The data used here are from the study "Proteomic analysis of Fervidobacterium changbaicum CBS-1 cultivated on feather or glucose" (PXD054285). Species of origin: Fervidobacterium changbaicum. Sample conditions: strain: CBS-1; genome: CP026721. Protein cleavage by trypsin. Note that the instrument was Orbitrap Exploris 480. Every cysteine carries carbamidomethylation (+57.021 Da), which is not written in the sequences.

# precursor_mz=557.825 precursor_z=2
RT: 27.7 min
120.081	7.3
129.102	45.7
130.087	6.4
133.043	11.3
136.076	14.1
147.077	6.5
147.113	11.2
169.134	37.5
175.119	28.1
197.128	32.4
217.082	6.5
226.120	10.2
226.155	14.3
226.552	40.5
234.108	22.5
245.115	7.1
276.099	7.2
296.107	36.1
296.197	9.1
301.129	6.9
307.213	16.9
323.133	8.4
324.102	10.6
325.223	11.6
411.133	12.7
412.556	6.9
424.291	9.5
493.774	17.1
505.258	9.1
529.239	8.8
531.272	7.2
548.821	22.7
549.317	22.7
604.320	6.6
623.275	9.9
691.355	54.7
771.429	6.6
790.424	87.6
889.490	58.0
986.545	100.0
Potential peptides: {"KPVVSVCAVR": "firm"}
Modified residues: only the fixed ones; Chemical formula: C48H87N15O13S; Theoretical neutral mass: 1113.6328 Da; Backbone bonds with an ion: 7 of 9; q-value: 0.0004
Peaks accounted for: imm C(cam) at 133.043, int(PV-CO) at 169.134, y1 at 175.119, int(PV) at 197.128, b2 at 226.155, int(PVV) at 296.197, b3-H2O at 307.213, b3 at 325.223, b4 at 424.291, y9^2+ at 493.774, y4 at 505.258, p-H2O^2+ at 548.821, p-H2O^2+ iso1 at 549.317, y5 at 604.320, y6 at 691.355, y7 at 790.424, y8 at 889.490, y9 at 986.545